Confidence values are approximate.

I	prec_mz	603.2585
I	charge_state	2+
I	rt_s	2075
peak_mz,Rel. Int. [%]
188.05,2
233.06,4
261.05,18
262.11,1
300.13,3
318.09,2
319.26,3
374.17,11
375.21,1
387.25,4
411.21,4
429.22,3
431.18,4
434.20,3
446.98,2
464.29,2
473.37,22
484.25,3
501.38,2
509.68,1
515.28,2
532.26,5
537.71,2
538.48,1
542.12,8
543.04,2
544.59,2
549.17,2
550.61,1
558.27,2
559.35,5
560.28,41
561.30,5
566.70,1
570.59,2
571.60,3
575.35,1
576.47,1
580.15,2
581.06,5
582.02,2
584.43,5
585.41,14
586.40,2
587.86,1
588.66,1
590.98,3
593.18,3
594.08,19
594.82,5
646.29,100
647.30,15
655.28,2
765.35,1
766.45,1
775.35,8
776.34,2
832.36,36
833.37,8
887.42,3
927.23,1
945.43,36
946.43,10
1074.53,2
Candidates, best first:
* MELGEPDDSGR (0.99)
Formula: C47H76N14O21S | Monoisotopic mass: 1204.5030 Da | Backbone bonds with an ion: 7 of 10 | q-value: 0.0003 | From protein: Glutamate synthase (aspB1, Q18C58) | Species: Clostridioides difficile | Measured neutral mass: 1204.502 Da | Stretches of unproven order: P6-D7, S9-R11
Interpreted peaks: y6 (646.29) | b5 (560.28) | y9 (945.43) | y8 (832.36) | y9^2 (473.37) | prec-18^2 (594.08) | b2 (261.05) | y6 iso1 (647.30) | b3 (374.17) | y9 iso1 (946.43) | y8 iso1 (833.37) | y7 (775.35) | b5 iso1 (561.30) | a2 (233.06) | b4 (431.18) | y3 (319.26) | y4 (434.20) | b8 (887.42) | y10^2 (537.71) | y7 iso1 (776.34) | b3 iso1 (375.21)

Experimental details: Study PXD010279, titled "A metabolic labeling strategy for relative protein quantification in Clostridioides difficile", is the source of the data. In terms of species, the sample is from Clostridioides difficile 630. Sample details: strain: 630Δerm; material: cells; extract: cytosolic protein fraction; medium: brain heart infusion (BHI) complex medium; time: late exponential phase; internal standard: 15N-labelled cells grown on 15N-CDCM. Enzymatic digestion was performed using trypsin. Spectra were acquired by CID fragmentation; the instrument was LTQ Orbitrap Velos. Fragment tolerance: 0.5 m/z.